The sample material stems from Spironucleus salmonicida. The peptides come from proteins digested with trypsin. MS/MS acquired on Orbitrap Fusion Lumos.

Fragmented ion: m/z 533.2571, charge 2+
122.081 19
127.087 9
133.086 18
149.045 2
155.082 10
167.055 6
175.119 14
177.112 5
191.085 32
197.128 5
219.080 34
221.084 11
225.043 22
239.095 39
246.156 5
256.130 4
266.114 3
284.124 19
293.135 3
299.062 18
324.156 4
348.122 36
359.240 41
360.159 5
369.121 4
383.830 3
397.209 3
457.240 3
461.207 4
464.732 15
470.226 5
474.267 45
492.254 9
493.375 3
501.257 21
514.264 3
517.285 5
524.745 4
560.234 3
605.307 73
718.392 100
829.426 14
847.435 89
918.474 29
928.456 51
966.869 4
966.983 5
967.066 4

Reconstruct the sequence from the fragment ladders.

Precursor (2+) at m/z 533.2571: neutral mass 1064.500 Da.

The y ladder begins at 19.018 (water plus a proton) and is read from the C-terminus:
y1 175.119: +156.101 = R
y2 246.156: +71.037 = A
y3 359.240: +113.084 = L/I
y4 474.267: +115.027 = D
y5 605.307: +131.040 = M
y6 718.392: +113.085 = L/I
y7 847.435: +129.043 = E
y8 918.474: +71.039 = A
Intact peptide (MH+) less the final y ion: 147.03 = M(+15.99)

b ions in order from the N-terminus, measured from a proton (1.007):
b2 219.080: +218.073 = a mass that would fit A + M(+15.99), or M + S
b3 348.122: +129.042 = E
b4 461.207: +113.085 = L/I

Answer: the peptide is M(+15.99)AELMDLAR, with calculated mass 1064.499 Da. Telling L from I takes more than these masses.

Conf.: confident, 99%
Interpreted peaks:
mz,ion
175.119,y1
246.156,y2
359.240,y3
474.267,y4
605.307,y5
718.392,y6
847.435,y7
918.474,y8
219.080,b2
348.122,b3
461.207,b4
457.240,y4-NH3
829.426,y7-H2O
155.082,b2-CH4SO
284.124,b3-CH4SO
397.209,b4-CH4SO
191.085,a2
501.257,precursor-CH4SO(2+)
524.745,precursor-NH3(2+)
360.159,internal LMD